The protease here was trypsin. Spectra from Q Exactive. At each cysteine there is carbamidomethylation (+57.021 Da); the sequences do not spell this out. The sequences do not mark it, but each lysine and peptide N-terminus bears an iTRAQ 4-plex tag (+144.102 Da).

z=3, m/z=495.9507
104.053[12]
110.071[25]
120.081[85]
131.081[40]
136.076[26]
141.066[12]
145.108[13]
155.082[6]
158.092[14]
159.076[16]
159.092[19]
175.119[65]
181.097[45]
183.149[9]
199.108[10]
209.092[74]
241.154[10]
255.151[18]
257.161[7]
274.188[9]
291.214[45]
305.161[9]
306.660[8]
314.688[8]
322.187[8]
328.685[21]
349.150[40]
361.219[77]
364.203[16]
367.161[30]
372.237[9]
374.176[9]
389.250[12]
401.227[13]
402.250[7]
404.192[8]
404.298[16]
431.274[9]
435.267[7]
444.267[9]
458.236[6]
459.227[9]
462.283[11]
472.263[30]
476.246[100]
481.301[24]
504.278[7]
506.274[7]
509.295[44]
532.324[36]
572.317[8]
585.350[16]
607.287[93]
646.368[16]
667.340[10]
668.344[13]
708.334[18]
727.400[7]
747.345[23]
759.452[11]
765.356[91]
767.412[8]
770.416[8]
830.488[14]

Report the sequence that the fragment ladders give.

Since the precursor at m/z 495.9507 has charge 3+, its neutral mass is 1484.830 Da.

y ladder, starting at 19.018 for water plus a proton, read from the C-terminus:
y1 175.119: +156.101 = R
y2 322.187: +147.068 = F
y3 435.267: +113.080 = L/I
y4 532.324: +97.057 = P
y5 646.368: +114.044 = N
y6 759.452: +113.084 = L/I
y7 830.488: +71.036 = A
End of the y ladder to MH+: 655.35 = unidentified residues

b-ion ladder, read starting at the N-terminus, from a single proton (1.007):
b2 372.237: +371.230 = tentatively A + R, or L/I + N, or Q + V, after taking off the terminal +144.10, order unknown
b3 509.295: +137.058 = H
b5 727.400: +218.105 = tentatively A + F, order unknown

The complement of y 830.488 lies 147.06 from b 509.295: F

Sequence with mass gaps: [gap 371.230]HFALNPLFR. Leu and Ile weigh the same, so both are written L.

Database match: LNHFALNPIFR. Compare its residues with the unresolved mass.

(itraq4)-LN weighs 371.229, for the gap of 371.230.
Whole peptide: calculated 1484.837 Da, measured 1484.830.

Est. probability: 0.99
Peaks accounted for:
175.119 y1
322.187 y2
435.267 y3
532.324 y4
646.368 y5
759.452 y6
830.488 y7
372.237 b2
509.295 b3
255.151 b3++
328.685 b4++
727.400 b5
364.203 b5++
158.092 y1-NH3
305.161 y2-NH3
481.301 a3
110.071 Imm-H
120.081 Imm-F
145.108 whole tag